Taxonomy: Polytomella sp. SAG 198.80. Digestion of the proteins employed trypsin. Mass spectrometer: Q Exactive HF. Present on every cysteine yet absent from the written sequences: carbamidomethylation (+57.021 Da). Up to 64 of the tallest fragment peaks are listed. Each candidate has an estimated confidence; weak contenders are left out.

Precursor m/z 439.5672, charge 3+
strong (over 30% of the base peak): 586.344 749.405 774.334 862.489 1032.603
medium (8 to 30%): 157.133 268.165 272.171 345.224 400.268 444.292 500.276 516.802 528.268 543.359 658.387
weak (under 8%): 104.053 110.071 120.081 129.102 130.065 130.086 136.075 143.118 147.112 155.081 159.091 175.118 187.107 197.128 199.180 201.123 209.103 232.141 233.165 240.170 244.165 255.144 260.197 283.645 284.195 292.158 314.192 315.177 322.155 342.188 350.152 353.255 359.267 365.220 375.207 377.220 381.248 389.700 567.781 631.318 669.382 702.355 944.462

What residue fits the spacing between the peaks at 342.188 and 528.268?
Gap 186.080: tryptophan (W), residue mass 186.079.

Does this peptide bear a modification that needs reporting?
The answer is no.

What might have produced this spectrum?
RGGAWMDVVLGR, probability 99%

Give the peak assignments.
y1 = 175.118 | y2 = 232.141 | y3 = 345.224 | y4 = 444.292 | y5 = 543.359 | y6 = 658.387 | b4 = 342.188 | b5 = 528.268 | b7 = 774.334 | a4 = 314.192 | M immonium = 104.053 | W immonium = 159.091
Looks chimeric with: AIPGLIYWKPR, charge 3, m/z 438.60; its peaks: y2 = 272.171 | y3 = 400.268 | y4 = 586.344 | y5 = 749.405 | y6 = 862.489 | y8 = 1032.603